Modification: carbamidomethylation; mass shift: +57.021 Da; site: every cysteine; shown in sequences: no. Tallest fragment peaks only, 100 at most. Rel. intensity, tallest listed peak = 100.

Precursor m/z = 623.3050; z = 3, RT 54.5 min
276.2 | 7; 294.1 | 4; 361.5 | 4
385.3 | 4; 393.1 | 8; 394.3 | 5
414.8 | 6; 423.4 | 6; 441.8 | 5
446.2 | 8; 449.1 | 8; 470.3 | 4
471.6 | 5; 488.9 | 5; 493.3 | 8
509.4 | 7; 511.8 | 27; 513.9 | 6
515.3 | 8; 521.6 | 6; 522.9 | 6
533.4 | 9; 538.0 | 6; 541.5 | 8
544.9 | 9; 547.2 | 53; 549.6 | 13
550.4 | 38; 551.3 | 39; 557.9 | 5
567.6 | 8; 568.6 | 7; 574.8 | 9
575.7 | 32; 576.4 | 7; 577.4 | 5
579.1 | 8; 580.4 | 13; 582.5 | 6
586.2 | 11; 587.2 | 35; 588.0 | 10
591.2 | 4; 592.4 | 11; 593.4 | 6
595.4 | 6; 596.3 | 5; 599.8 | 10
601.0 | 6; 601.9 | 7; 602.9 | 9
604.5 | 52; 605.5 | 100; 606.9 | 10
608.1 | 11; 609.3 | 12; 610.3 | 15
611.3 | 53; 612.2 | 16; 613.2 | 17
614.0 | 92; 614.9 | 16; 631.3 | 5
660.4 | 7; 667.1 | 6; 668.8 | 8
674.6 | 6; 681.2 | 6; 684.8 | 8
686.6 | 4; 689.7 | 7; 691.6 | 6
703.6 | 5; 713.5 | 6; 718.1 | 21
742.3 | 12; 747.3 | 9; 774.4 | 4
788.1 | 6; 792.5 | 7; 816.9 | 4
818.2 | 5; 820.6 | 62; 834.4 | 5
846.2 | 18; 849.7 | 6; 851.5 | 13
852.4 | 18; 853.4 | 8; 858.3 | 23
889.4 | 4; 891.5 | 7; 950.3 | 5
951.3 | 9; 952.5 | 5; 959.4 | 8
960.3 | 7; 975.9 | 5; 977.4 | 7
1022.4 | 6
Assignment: GR[+6.0201]PMVISSGMQSMDTMK[+6.0201] (very strong)
Mods: a heavy SILAC label on R2 and a heavy SILAC label on K17; Chemical formula: C62[13C]12H130N22O25S4; Monoisotopic mass: 1866.8863 Da; Error: +3.7 ppm; Species: Mus musculus; Measured neutral mass: 1866.893 Da; Order taken from the database: G1-V5, T15-M16
Marked peaks: y5 at 631.3, y6 at 718.1, y7 at 846.2, y8 at 977.4, b5 at 547.2, b6 at 660.4, b7 at 747.3, b8 at 834.4, b9 at 891.5, b10 at 1022.4, b10²⁺ at 511.8, b11²⁺ at 575.7, b13²⁺ at 684.8, b14²⁺ at 742.3, b16²⁺ at 858.3, y5-H2O at 613.2, b12-H2O²⁺ at 610.3, y11²⁺ or y16³⁺ at 604.5

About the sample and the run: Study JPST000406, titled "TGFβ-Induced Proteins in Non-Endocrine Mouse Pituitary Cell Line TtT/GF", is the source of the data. The analysed material came from Mus musculus. Sample details: strain: TtT/GF; material: cultured cells; silac mix: vehicle (light) and SB431542 TGFβ receptor I inhibitor (heavy); fraction: fraction 22. The protein sample was treated with trypsin for digestion. MS/MS acquired on LTQ Orbitrap. Low-resolution MS/MS; allow 0.5 m/z on fragment masses.